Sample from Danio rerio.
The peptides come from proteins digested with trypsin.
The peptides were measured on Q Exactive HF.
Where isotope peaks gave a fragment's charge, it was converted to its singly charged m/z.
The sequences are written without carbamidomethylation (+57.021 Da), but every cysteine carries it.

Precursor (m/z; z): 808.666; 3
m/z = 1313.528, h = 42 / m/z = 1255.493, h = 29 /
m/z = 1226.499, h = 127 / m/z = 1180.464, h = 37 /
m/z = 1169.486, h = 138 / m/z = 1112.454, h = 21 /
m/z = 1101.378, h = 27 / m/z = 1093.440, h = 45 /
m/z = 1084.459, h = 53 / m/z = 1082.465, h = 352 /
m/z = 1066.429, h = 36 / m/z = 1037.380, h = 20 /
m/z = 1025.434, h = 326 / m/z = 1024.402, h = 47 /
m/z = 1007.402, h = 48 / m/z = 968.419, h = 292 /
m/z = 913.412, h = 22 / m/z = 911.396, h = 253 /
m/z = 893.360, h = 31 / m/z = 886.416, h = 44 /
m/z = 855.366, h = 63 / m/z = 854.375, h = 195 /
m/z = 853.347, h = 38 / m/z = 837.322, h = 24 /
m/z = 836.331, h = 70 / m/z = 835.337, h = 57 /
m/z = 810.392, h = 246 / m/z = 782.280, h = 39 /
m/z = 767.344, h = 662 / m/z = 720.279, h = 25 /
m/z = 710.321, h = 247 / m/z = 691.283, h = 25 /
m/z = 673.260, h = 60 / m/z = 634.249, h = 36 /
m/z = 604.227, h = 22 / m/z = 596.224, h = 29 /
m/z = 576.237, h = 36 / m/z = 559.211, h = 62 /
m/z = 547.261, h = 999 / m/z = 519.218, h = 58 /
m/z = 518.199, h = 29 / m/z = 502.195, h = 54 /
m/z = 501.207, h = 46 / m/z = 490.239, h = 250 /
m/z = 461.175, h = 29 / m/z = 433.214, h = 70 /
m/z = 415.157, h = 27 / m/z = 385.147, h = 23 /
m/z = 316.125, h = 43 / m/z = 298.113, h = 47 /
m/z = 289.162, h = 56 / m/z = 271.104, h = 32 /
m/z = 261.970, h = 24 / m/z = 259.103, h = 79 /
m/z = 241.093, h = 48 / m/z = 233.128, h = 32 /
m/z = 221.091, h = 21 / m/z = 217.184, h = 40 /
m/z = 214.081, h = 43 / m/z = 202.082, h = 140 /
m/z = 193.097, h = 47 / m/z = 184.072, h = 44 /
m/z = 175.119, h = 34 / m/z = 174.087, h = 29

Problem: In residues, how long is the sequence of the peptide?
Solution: Length: 30 residues.

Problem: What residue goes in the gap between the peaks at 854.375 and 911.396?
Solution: The observed gap, 57.021, agrees with the residue mass of glycine (G), 57.021.

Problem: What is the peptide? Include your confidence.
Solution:
1) NSGPYGGGYGGGSSGSGGGGSGYGGGSGGR: near certain

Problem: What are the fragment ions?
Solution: a_2 at 174.09; y_1 at 175.12; b_2-H2O at 184.07; internal YG-CO at 193.10; b_2 at 202.08; internal YG at 221.09; b_3-H2O at 241.09; b_3 at 259.10; y_3 at 289.16; y_5 at 433.21; y_6 at 490.24; b_5-H2O at 501.21; b_5-NH3 at 502.20; b_5 at 519.22; y_7 at 547.26; b_6-NH3 at 559.21; b_6 at 576.24; b_8-NH3 at 673.26; y_8 at 710.32; y_9 at 767.34; b_9-H2O at 835.34; b_9-NH3 at 836.33; b_9 at 853.35; y_10 at 854.38; y_11 at 911.40; y_12 at 968.42; b_12 at 1024.40; y_13 at 1025.43; y_14 at 1082.47; b_13-H2O at 1093.44; y_15 at 1169.49; b_14-H2O at 1180.46; y_16 at 1226.50; b_15 at 1255.49; y_17 at 1313.53

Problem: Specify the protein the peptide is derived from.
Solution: Heterogeneous nuclear ribonucleoprotein A1 (hnrnpa1b, Q803K3), residues 391 to 420.